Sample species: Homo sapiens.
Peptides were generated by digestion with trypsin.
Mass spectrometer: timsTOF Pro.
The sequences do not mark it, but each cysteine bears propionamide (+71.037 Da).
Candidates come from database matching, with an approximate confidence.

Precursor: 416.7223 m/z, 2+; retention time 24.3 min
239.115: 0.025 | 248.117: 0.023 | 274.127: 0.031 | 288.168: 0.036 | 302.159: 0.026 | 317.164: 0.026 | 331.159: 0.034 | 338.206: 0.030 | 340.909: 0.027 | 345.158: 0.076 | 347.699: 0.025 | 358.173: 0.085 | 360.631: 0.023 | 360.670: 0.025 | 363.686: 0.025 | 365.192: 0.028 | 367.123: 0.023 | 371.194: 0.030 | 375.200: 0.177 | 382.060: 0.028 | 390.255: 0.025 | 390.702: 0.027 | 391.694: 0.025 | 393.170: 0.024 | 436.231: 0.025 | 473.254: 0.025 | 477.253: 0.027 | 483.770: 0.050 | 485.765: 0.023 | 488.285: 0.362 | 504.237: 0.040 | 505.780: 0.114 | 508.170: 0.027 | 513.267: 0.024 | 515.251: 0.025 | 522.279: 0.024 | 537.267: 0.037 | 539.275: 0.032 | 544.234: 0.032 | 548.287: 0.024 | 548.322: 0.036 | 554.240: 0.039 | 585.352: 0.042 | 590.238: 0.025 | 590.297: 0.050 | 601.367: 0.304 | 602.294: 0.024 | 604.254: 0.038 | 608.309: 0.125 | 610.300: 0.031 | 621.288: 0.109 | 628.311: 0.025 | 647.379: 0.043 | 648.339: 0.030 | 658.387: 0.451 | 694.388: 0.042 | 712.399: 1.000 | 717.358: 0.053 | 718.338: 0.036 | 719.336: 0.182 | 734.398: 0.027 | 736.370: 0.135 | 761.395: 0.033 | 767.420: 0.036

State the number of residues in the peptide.
7 residues in total.

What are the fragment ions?
y6 = 658.387 | y4 = 488.285 | y5 = 601.367 | y3 = 375.200 | y3-NH3 = 358.173 | b3 = 345.158 | a3 = 317.164

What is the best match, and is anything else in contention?
CGLLAER
Certainty: 95%